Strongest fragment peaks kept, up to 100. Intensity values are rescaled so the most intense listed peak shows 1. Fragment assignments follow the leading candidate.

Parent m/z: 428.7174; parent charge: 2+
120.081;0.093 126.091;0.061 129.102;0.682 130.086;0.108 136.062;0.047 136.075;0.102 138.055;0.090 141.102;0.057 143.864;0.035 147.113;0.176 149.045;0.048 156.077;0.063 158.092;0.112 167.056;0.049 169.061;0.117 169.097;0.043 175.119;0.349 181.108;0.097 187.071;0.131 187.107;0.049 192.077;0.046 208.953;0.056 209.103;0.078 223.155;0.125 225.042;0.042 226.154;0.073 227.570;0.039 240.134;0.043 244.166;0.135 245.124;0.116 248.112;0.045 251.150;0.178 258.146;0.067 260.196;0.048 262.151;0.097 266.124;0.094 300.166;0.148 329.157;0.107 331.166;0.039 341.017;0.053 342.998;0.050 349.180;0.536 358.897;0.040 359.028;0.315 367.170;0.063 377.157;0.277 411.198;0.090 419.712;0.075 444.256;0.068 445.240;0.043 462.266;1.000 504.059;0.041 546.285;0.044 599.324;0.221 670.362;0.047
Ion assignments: {"175.119": "y1", "262.151": "y2", "349.180": "y3", "462.266": "y4", "599.324": "y5", "300.166": "y5^2", "670.362": "y6", "187.071": "b2", "158.092": "y1-17", "245.124": "y2-17", "444.256": "y4-18", "445.240": "y4-17", "169.061": "b2-18", "377.157": "b4-18", "419.712": "prec-18^2", "181.108": "int AH-28", "209.103": "int AH", "223.155": "int HL-28", "251.150": "int HL", "266.124": "int GAH"}
Sequences that fit:
  EGAHLSSR | almost certain
PTMs: none
Calculated mass: 855.4199 Da
Precursor mass error: +0.4 ppm
Matched intensity: 55%
Bonds covered: 6 of 7
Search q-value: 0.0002
Precursor neutral mass: 855.420 Da

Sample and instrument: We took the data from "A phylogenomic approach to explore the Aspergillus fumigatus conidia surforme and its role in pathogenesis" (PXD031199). The sample: material: conidial surface peptides (trypsin shaving); medium: potato dextrose agar. Digestion: trypsin. Acquisition was done on Q Exactive HF.